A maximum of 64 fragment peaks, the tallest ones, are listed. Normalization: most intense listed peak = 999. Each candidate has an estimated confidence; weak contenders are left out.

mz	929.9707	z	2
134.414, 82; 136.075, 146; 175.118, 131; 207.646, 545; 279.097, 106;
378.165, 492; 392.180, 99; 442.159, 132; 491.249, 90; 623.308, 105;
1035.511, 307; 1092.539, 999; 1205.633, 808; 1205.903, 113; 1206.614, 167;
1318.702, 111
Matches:
* VYDYILGGQLNYAVDR (90%)
PTMs: none
Calculated monoisotopic mass: 1857.9261 Da
Precursor error: +0.4 ppm
Intensity explained: 78%
Backbone bonds with an ion: 7 of 15
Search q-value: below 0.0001
Source protein: S-adenosyl methyltransferase (RAM_40525, A0A9R0P590)
Neutral mass: 1857.927 Da
Order not shown by the fragments: V1-D3, G8-N11, Y12-D15
Ion assignments:
136.08 → imm Y
175.12 → y1
279.10 → internal YD
378.17 → b3
392.18 → internal DYI
442.16 → internal YDY
623.31 → y5
1035.51 → y9
1092.54 → y10
1205.63 → y11
1318.70 → y12

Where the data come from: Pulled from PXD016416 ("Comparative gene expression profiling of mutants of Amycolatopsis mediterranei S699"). The sample was obtained from Amycolatopsis mediterranei S699. The protease used was trypsin. Instrument = Q Exactive.